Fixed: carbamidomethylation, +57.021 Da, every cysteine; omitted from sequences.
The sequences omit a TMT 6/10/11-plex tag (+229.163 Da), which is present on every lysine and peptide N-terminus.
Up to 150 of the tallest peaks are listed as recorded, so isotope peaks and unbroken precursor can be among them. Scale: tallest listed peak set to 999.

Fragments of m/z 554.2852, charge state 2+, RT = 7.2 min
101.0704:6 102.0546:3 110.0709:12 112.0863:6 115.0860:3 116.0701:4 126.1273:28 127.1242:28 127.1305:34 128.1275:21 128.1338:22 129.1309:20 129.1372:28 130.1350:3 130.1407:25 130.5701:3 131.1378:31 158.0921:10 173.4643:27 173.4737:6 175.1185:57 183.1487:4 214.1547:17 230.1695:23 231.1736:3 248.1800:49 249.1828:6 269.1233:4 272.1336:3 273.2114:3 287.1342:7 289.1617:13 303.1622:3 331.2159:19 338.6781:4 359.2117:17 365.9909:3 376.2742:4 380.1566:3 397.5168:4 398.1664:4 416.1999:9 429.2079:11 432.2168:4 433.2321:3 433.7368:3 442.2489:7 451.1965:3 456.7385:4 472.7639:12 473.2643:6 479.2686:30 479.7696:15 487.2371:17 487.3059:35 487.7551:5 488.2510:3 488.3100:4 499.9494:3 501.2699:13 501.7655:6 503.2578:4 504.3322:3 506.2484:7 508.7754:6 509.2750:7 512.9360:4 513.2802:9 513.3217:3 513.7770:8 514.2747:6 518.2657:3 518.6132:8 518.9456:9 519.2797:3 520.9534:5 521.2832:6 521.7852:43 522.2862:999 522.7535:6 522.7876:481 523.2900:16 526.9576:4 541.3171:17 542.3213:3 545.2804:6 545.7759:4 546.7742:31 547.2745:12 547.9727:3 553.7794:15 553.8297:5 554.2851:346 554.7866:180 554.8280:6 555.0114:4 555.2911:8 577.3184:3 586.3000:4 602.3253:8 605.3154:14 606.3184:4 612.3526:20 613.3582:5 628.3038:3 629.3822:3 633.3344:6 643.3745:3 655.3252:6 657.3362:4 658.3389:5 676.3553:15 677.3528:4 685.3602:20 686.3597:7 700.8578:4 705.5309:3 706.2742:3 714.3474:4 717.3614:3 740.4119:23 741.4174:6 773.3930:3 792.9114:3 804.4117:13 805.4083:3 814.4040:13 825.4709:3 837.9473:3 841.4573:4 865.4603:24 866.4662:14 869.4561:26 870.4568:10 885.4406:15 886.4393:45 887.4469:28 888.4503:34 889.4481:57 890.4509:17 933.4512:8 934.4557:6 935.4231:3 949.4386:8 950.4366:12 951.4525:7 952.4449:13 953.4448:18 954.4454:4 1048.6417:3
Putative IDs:
- EM[Oxidation]VAQER	very likely
Monoisotopic mass: 1106.5593 Da; Mass error: -3.1 ppm; Neutral mass: 1106.556 Da; Order not shown by the fragments: none
Explained peaks: 522.2862 -> prec-64(2+), 522.7876 -> prec-64(2+) M+1, 554.2851 -> prec(2+), 554.7866 -> prec(2+) M+1, 175.1185 -> y(1), 127.1305 -> tag reporter, 131.1378 -> tag reporter, 129.1372 -> tag reporter, 127.1242 -> tag reporter, 126.1273 -> tag reporter, 869.4561 -> b(6)-64, 130.1407 -> tag reporter, 230.1695 -> whole tag, 740.4119 -> b(5)-64, 128.1338 -> tag reporter, 128.1275 -> tag reporter, 612.3526 -> b(4)-64, 129.1309 -> tag reporter, 685.3602 -> y(6)-64, 331.2159 -> a(1), 541.3171 -> b(3)-64, 359.2117 -> b(1), 523.2900 -> prec-64(2+) M+2, 676.3553 -> b(4), 605.3154 -> b(3), 804.4117 -> b(5), 870.4568 -> b(6)-64 M+1, 158.0921 -> y(1)-17, 602.3253 -> y(5), 933.4512 -> b(6), 555.2911 -> prec(2+) M+2, 442.2489 -> b(2)-64, 287.1342 -> y(2)-17, 686.3597 -> y(6)-64 M+1, 506.2484 -> b(2), 112.0863 -> imm(R-17), 545.2804 -> prec-18(2+), 741.4174 -> b(5)-64 M+1, 934.4557 -> b(6) M+1, 101.0704 -> imm(Q), 658.3389 -> b(4)-18, 613.3582 -> b(4)-64 M+1, 503.2578 -> y(4), 677.3528 -> b(4) M+1, 606.3184 -> b(3) M+1, 432.2168 -> y(3), 805.4083 -> b(5) M+1, 102.0546 -> imm(E), 130.1350 -> tag reporter, 542.3213 -> b(3)-64 M+1, 231.1736 -> whole tag M+1, 577.3184 -> a(3)

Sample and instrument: Sample species: Thermochaetoides thermophila. Experimental condition: strain: CGMCC 3.17990; material: mycelium; medium: CCM medium; time: 3 days growth; temperature: 30, 50 and 55 °C mixed in one TMT set; fraction: 1. Proteolytic enzyme: trypsin. Fragmentation was carried out by HCD, with Q Exactive Plus as the instrument.